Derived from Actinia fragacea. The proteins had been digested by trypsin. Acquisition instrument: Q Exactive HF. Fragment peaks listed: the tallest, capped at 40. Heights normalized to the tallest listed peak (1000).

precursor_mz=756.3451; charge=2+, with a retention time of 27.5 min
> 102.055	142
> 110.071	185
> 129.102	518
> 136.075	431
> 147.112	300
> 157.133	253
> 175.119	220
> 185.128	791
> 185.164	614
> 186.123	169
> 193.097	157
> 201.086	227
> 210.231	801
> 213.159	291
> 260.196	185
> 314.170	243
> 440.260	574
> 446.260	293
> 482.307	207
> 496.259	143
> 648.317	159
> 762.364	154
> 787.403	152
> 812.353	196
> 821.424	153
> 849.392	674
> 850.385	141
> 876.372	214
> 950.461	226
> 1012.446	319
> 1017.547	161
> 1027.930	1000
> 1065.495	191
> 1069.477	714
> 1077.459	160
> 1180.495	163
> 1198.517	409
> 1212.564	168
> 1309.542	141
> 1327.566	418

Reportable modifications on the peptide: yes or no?
None to report.

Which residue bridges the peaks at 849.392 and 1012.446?
Gap of 163.054 observed, consistent with residue mass 163.063 for tyrosine (Y).

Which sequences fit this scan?
- LAEEGYSNSDGELK, 99%

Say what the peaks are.
147.112 y1 +K, 260.196 y2 +L, 446.260 y4 +GE, 648.317 y6 +SD, 762.364 y7 +N, 849.392 y8 +S, 1012.446 y9 +Y, 1069.477 y10 +G, 1198.517 y11 +E, 1327.566 y12 +E, 185.128 b2 +LA, 314.170 b3 +E, 129.102 y1-18, 1309.542 y12-18, 157.133 a2, 201.086 internal AE, 102.055 imm. E, 136.075 imm. Y

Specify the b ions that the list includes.
b2 and b3.